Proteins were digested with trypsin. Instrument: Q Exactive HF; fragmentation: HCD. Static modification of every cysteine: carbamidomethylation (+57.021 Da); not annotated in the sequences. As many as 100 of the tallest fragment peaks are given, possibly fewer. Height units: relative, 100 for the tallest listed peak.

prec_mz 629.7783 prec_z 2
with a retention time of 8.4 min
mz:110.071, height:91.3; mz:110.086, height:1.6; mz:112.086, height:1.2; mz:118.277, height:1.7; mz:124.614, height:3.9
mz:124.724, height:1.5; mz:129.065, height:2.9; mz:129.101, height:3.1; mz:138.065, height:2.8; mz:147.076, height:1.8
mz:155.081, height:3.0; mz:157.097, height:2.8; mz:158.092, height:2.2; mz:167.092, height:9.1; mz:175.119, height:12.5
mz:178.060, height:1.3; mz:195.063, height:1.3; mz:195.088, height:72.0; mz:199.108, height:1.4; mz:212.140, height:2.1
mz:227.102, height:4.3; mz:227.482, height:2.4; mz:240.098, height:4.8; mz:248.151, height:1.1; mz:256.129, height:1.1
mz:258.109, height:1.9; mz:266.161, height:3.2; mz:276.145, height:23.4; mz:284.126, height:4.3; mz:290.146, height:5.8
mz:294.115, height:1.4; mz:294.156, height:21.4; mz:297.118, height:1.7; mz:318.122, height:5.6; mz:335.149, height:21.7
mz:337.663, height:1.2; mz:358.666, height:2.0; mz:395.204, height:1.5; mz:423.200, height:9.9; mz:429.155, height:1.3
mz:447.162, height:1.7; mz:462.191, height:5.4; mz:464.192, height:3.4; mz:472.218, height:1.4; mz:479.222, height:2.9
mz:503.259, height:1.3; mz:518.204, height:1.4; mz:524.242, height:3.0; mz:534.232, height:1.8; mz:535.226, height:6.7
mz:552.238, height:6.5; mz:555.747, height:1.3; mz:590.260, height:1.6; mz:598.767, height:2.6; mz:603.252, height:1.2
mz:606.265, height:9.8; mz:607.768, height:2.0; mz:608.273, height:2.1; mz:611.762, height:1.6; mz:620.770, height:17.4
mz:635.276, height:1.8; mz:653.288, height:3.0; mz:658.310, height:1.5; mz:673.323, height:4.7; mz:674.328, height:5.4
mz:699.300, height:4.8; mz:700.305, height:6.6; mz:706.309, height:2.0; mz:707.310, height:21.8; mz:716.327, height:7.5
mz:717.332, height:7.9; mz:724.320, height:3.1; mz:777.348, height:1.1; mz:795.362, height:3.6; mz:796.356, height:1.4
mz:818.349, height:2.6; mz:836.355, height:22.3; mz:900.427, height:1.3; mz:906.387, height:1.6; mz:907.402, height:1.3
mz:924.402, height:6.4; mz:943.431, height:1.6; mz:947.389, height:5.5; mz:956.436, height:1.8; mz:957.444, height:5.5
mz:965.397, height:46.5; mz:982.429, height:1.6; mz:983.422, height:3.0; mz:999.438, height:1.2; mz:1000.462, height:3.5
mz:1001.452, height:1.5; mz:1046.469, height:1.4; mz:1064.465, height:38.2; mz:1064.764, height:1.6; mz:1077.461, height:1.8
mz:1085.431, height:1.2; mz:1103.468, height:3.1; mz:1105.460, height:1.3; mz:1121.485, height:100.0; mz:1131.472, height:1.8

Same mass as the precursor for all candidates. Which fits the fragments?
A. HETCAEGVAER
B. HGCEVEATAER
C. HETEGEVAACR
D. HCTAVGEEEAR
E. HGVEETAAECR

HGVEETAAECR, choice E.

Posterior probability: 0.99
Assignments:
* 175.119 = y1
* 335.149 = y2
* 464.192 = y3
* 535.226 = y4
* 606.265 = y5
* 707.310 = y6
* 836.355 = y7
* 965.397 = y8
* 1064.465 = y9
* 1121.485 = y10
* 195.088 = b2
* 294.156 = b3
* 423.200 = b4
* 552.238 = b5
* 653.288 = b6
* 724.320 = b7
* 795.362 = b8
* 924.402 = b9
* 158.092 = y1-NH3
* 318.122 = y2-NH3
* 447.162 = y3-NH3
* 518.204 = y4-NH3
* 818.349 = y7-H2O
* 947.389 = y8-H2O
* 1103.468 = y10-H2O
* 276.145 = b3-H2O
* 534.232 = b5-H2O
* 635.276 = b6-H2O
* 706.309 = b7-H2O
* 777.348 = b8-H2O
* 906.387 = b9-H2O
* 167.092 = a2
* 266.161 = a3
* 395.204 = a4
* 524.242 = a5
* 620.770 = prec-H2O^2
* 129.101 = internal-GV-CO
* 157.097 = internal-GV
* 110.071 = imm(H)
* 112.086 = imm(R-NH3)